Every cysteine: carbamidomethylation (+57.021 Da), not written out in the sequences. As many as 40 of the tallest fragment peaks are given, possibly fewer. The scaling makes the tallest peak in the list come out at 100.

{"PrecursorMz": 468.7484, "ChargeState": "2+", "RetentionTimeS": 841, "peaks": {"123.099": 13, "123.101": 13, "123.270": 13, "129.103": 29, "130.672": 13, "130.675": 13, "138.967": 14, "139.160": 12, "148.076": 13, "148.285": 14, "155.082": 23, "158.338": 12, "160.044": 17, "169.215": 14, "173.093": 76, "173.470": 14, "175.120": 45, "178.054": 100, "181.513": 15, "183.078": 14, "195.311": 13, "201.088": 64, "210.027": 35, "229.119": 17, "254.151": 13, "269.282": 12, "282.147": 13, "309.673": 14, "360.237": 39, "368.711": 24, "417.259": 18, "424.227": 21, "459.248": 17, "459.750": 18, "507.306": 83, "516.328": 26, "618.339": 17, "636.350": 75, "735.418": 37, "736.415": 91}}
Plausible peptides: {"AEGYVNKR": 0.75, "EAVEFGKR picked at isotope +1": 0.15}
More than one sequence is compatible with the scan.
Neutral mass: 935.482 Da
Ions assigned (best match): 173.093 a2, 175.120 y1, 183.078 b2-H2O, 201.088 b2, 368.711 y6^2, 417.259 y3, 424.227 y7-H2O^2, 459.750 prec-H2O^2, 516.328 y4, 736.415 y6

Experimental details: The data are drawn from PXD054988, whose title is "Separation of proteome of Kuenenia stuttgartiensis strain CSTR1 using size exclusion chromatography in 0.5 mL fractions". The sample comes from Candidatus Kuenenia stuttgartensis. Sample conditions: run type: fraction series; strain: CSTR1; material: cell extract; extract: size exclusion fraction F18 (0.5 mL); fraction: F18. The digesting enzyme was trypsin. Measured on Orbitrap Fusion (HCD).